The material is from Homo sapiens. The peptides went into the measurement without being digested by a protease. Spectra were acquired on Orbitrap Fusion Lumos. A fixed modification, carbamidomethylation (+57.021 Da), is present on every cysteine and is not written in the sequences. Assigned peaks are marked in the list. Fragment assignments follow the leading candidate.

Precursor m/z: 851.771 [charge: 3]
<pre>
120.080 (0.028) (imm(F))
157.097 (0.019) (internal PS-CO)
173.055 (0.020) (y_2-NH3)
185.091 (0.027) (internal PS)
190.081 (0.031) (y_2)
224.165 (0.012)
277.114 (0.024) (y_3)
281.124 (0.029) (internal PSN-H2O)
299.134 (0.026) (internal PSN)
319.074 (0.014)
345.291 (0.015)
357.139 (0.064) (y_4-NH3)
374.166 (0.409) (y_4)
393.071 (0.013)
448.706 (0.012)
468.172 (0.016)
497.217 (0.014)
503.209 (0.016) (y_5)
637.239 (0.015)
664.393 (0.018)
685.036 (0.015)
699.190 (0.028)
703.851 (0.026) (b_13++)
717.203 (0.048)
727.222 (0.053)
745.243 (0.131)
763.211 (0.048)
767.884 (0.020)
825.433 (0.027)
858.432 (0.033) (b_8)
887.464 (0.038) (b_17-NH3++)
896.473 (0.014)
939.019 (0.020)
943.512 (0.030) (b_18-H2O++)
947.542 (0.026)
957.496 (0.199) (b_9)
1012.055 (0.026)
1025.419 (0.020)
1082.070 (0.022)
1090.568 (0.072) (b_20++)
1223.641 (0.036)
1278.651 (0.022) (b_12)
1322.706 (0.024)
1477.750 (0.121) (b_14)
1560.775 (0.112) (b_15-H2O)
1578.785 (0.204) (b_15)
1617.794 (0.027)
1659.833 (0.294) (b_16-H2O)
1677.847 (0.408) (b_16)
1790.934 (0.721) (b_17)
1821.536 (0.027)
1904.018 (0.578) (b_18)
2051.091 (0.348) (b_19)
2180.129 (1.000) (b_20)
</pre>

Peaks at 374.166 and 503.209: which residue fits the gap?
The residue mass of glutamate (E) is 129.043, which matches the gap of 129.043.

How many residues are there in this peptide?
Residues: 24.

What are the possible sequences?
EDRGITSVVPSHQATVLLFEPSNG
Assignment confidence: 0.99
Other candidates: none in contention

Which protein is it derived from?
Ketimine reductase mu-crystallin (CRYM, Q14894), residues 81 to 104.

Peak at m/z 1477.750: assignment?
m/z 1477.750, ion b_14, the first 14 residues (EDRGITSVVPSHQA), charge 1+.

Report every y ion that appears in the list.
y2, y3, y4 and y5.

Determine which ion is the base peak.
Ion b_20 is the peak at m/z 2180.129: the first 20 residues (EDRGITSVVPSHQATVLLFE), charge 1+.